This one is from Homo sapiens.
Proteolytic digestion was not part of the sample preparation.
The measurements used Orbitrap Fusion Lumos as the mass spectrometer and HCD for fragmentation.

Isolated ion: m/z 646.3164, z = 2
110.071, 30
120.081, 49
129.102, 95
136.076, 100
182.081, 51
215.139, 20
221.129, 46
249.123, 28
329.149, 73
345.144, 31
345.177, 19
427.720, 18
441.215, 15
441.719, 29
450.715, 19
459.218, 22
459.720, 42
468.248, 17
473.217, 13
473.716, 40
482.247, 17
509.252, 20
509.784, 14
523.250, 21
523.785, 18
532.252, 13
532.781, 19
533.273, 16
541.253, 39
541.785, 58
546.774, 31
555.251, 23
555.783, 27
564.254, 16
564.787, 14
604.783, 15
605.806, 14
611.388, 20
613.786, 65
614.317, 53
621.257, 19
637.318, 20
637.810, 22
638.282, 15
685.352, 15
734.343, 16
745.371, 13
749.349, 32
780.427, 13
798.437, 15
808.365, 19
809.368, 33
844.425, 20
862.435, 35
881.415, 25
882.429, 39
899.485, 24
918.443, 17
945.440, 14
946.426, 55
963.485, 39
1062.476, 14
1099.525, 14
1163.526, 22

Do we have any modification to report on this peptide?
Yes (oxidation on M4).

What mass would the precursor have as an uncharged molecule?
Evaluating 2 × (m/z − 1.00728) gives 1290.618 Da.

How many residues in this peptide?
10 amino acid residues.

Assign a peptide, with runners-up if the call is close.
KTDM(ox)EKLTFY
Confidence: firm, 99%

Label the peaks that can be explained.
{"136.076": "Imm-Y", "329.149": "y2", "614.317": "precursor-64(2+)", "182.081": "y1", "120.081": "Imm-F", "963.485": "b8", "862.435": "b7", "749.349": "b6", "546.774": "b9-18(2+)", "555.783": "b9(2+)", "899.485": "b8-64", "1163.526": "y9", "637.810": "precursor-17(2+)", "844.425": "b7-18", "637.318": "precursor-18(2+)", "621.257": "b5", "345.177": "b3", "482.247": "b8(2+)", "685.352": "b6-64", "798.437": "b7-64", "1062.476": "y8", "1099.525": "y9-64"}

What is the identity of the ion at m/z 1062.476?
You are looking at y8 at m/z 1062.476, which corresponds to the last 8 residues (DMEKLTFY), charge 1+.